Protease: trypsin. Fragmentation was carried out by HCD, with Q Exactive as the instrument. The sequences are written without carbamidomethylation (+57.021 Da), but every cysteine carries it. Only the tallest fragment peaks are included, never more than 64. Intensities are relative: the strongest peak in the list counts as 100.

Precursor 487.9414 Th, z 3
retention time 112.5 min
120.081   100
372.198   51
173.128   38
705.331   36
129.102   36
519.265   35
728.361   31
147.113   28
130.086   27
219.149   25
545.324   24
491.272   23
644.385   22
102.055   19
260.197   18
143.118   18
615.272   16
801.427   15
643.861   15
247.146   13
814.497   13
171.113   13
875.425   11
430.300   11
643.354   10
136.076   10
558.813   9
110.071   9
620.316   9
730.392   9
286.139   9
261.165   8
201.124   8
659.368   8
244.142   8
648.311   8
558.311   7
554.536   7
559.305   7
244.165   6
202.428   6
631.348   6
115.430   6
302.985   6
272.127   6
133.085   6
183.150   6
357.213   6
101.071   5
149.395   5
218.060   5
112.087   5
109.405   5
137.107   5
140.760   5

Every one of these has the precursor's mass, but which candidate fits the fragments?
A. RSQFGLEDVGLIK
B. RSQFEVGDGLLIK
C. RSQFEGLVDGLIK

C. Count the b and y ions that match: 6 for A, 7 for B and 10 for C.

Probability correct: 99%
Peak annotations: 120.081 [immonium F]; 372.198 [b3]; 705.331 [b6]; 129.102 [y1-H2O]; 519.265 [b4]; 147.113 [y1]; 130.086 [y1-NH3]; 545.324 [y5]; 491.272 [a4]; 102.055 [immonium E]; 260.197 [y2]; 143.118 [int GL-CO]; 814.497 [y8]; 171.113 [int GL]; 430.300 [y4]; 620.316 [a5]; 286.139 [int DGL]; 244.142 [b2]; 648.311 [b5]; 101.071 [immonium Q]; 112.087 [immonium R-NH3]